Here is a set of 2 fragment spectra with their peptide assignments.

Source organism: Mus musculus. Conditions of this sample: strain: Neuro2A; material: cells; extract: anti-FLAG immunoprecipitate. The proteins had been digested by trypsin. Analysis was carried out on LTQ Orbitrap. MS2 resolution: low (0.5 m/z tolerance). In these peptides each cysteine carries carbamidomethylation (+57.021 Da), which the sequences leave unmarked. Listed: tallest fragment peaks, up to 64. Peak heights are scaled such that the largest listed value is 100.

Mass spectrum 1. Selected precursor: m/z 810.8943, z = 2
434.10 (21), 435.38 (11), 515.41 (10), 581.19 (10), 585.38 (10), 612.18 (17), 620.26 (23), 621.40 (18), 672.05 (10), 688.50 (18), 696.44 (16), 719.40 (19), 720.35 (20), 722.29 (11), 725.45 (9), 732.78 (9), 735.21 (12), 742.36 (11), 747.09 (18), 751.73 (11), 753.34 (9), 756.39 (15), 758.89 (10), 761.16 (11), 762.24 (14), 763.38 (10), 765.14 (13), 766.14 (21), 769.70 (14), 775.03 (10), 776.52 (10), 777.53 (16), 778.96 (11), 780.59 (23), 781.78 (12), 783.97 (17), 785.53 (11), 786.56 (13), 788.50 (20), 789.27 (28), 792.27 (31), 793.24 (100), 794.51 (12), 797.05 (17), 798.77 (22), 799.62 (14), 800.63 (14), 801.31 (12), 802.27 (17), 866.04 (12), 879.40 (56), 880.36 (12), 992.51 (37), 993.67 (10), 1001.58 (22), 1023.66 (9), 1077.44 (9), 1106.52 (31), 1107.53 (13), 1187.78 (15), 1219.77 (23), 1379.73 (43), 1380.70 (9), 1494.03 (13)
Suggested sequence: KLCLNICVGESGDR (almost certain, 99%)
Explained intensity: 32%
From protein: Large ribosomal subunit protein uL5 (Rpl11, Q9CXW4)
Matched peaks:
* 879.40 = y(8)
* 1379.73 = y(12)
* 992.51 = y(9)
* 1106.52 = y(10)
* 620.26 = y(6)
* 1001.58 = b(8)
* 434.10 = y(4)
* 719.40 = y(7)
* 747.09 = y(13)++
* 1187.78 = b(10)
* 1107.53 = y(10) 13C
* 880.36 = y(8) 13C
* 742.36 = b(6)
* 515.41 = b(4)
* 993.67 = y(9) 13C
* 1380.70 = y(12) 13C
* 725.45 = b(6)-NH3

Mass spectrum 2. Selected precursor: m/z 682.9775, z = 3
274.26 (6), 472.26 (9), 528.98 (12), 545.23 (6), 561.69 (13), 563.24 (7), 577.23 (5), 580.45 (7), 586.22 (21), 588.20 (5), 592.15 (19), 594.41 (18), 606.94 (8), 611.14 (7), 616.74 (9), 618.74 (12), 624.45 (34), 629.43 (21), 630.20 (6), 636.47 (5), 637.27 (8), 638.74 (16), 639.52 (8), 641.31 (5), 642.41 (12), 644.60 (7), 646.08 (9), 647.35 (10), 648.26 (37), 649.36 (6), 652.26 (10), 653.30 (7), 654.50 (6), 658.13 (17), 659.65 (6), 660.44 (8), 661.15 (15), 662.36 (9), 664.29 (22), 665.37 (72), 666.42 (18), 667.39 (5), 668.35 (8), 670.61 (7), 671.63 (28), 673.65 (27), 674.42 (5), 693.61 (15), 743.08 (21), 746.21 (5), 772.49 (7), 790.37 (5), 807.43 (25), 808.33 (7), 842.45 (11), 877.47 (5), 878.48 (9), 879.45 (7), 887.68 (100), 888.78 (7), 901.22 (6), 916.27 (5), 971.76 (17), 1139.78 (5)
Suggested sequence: HPHDIIDDINSGAVECPAS (almost certain, 98%)
Explained intensity: 44%
From protein: Large ribosomal subunit protein uL11 (Rpl12, P35979)
Matched peaks:
* 887.68 = b(16)++
* 648.26 = b(18)+++
* 624.45 = b(17)+++
* 807.43 = b(15)++
* 743.08 = b(14)++
* 586.22 = b(10)++ or b(16)-H2O+++
* 629.43 = b(11)++
* 592.15 = b(16)+++
* 971.76 = b(18)++
* 658.13 = b(12)++
* 693.61 = b(13)++
* 528.98 = b(9)++
* 472.26 = b(8)++
* 878.48 = b(16)-H2O++
* 563.24 = y(5)
* 274.26 = y(3)
* 545.23 = y(5)-H2O
* 877.47 = y(9)
* 790.37 = y(8)